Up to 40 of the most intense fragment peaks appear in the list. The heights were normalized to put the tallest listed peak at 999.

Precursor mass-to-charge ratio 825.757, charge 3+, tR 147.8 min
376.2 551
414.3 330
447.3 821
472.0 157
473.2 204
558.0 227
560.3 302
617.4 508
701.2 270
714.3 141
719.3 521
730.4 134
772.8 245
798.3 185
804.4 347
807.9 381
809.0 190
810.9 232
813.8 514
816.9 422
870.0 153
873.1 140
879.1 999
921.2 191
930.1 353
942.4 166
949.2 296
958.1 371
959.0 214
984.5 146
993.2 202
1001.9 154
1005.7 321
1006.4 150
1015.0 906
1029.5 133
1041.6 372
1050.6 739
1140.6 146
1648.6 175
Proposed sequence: DSSSLAGTPSDETLATDPLGLAK(tmt)
P(correct): 0.99
Mods: a TMT 6/10/11-plex tag on K23; Intensity explained: 64%; Bond coverage: 10 of 22; From protein: Liprin-alpha-3 (PPFIA3, O75145); Protein's organism: Homo sapiens; Neutral mass: 2474.249 Da; Order not shown by the fragments: D1-A6, G7-T8, P9-L14, A15-T16
Assigned peaks: 376.2 is y1 | 414.3 is y6++ | 447.3 is y2 | 472.0 is y7++ | 473.2 is b5-NH3 | 558.0 is y9++ | 560.3 is y3 | 617.4 is y4 | 701.2 is b8-H2O | 719.3 is b8 | 730.4 is y5 | 798.3 is b9-H2O | 870.0 is y15-H2O++ | 879.1 is y15++ | 930.1 is b19++ | 942.4 is y7 | 958.1 is y17++ | 984.5 is y18-H2O++ | 1006.4 is b21-H2O++ or b21-NH3++ | 1015.0 is b21++ | 1050.6 is b22++ or y19++ | 1648.6 is b17

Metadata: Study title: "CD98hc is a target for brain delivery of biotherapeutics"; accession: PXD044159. Biological source: Homo sapiens. Protein cleavage by trypsin. Instrument: Orbitrap Fusion, CID. Fragment masses are of low resolution, good to about 0.5 m/z.